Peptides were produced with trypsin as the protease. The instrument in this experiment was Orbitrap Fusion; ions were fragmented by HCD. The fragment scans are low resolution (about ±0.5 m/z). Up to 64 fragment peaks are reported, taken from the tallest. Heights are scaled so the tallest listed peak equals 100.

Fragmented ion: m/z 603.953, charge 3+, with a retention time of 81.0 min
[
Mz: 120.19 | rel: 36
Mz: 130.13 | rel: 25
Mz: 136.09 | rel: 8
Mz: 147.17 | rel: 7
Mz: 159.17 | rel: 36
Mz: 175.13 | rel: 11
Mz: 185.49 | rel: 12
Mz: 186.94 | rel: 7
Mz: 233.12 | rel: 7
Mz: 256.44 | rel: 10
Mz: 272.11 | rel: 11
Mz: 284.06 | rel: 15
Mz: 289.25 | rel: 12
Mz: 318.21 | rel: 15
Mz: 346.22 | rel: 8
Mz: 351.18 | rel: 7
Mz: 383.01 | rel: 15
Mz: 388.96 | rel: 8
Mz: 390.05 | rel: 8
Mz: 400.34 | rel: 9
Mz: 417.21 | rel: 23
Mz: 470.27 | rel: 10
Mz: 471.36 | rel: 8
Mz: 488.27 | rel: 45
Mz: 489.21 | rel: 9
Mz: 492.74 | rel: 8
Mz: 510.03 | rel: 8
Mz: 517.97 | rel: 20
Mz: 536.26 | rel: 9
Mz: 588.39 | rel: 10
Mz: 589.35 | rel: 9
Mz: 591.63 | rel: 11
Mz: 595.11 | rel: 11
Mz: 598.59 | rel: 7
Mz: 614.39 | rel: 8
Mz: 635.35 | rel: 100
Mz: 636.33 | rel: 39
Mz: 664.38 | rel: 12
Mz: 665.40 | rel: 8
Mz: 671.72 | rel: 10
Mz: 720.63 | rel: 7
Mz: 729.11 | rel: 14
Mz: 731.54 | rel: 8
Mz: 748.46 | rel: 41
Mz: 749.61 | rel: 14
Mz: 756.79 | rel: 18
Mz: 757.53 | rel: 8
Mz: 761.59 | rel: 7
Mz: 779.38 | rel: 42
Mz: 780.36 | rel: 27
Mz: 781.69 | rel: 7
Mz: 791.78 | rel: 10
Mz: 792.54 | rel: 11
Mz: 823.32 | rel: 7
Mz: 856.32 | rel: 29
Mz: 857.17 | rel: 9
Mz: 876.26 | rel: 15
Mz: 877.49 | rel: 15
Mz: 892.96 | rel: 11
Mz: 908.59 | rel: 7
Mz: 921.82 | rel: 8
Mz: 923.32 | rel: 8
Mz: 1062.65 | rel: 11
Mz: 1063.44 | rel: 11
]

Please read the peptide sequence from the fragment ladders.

With a charge of 3+, the precursor at m/z 603.953 amounts to 1808.837 Da as a neutral molecule.

y series, read from the C-terminus, beginning at water plus a proton (19.018):
y1 175.13: +156.11 = R
y2 289.25: +114.12 = N
y3 417.21: +127.96 = K/Q
y4 488.27: +71.06 = A
y5 635.35: +147.08 = F
y6 748.46: +113.11 = L/I
Remaining mass between the last y ion and MH+: 1061.38 = a gap, not read here

Series: b; read from: N-terminus; start: a proton (1.007):
b ion 536.26: +535.25 = a gap, not read here
b ion 664.38: +128.12 = K/Q
b ion 779.38: +115.00 = D
b ion 876.26: +96.88 = P

Given the precursor mass, the b ion at 876.26 and the y ion at 748.46 break bonds that are 186.13 apart: W

So far the sequence reads {535.25}(K/Q)DPWLFA(K/Q)NR, with masses in place of the unread parts. L = Leu or Ile.

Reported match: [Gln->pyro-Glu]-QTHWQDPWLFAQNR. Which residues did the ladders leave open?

535.25 Da is [Gln->pyro-Glu]-QTHW, whose residues add up to 535.218.
Peptide mass: 1808.838 Da (calculated).

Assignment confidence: 99%
Ion assignments: y1 175.13, y2 289.25, y3 417.21, y4 488.27, y5 635.35, y5++ 318.21, y6 748.46, b4 536.26, b5 664.38, b6 779.38, b7 876.26, b9++ 588.39, b12++ 761.59, y2-NH3 272.11, y4-H2O 470.27, imm(F) 120.19, imm(W) 159.17, y4 isotope 489.21, y5 isotope 636.33, y6 isotope 749.61, b6 isotope 780.36